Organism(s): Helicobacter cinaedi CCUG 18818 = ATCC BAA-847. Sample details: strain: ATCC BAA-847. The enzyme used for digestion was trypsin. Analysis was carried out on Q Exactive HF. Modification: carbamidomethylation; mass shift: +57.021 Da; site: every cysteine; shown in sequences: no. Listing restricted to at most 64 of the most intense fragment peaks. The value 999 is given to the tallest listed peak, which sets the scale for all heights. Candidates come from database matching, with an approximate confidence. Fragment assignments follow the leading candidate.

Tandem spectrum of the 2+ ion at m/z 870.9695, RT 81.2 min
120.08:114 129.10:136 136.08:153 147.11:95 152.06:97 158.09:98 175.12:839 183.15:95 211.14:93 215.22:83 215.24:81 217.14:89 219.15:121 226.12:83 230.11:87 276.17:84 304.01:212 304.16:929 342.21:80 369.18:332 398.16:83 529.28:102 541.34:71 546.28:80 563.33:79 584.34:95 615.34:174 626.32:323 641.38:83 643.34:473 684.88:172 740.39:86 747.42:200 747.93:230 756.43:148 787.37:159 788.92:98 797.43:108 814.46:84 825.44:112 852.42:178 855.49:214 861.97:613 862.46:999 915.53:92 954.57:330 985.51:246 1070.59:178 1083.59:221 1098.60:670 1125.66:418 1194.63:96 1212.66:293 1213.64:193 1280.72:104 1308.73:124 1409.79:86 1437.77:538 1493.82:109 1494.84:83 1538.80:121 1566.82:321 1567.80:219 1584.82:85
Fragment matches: y1 +R (175.12), y2 +E (304.16), y4 +IE (546.28), y5 +P (643.34), y6 +I (756.43), y7 +V (855.49), y8 +V (954.57), y9 +E (1083.59), y10 +E (1212.66), y11(2+) +R (684.88), y13(2+) +PQ (797.43), b4 (529.28), b6 +EE (787.37), b8 +VV (985.51), b9 +I (1098.60), b11 +PI (1308.73), b12 +E (1437.77), b13 +E (1566.82), y1-NH3 (158.09), y5-NH3 (626.32), y10-H2O (1194.63), y12-NH3(2+) (740.39), y13-NH3(2+) (788.92), a2 (217.14), a12 (1409.79), prec-H2O(2+) (861.97), prec-NH3(2+) (862.46), internal-IP-CO (183.15), internal-IP (211.14), internal-PQ (226.12), F immonium (120.08)
Shortlist: {"FPQREEVVIPIEER": 0.99}
PTMs: none
Formula: C78H125N21O24
Mass error: +2.2 ppm
Matched intensity: 66%
Protein: Small ribosomal subunit protein uS4 (rpsD, A0AAI8QGD9)
Residues: 187-200
Organism: Helicobacter cinaedi
Residues whose order the peaks leave open: P2-Q3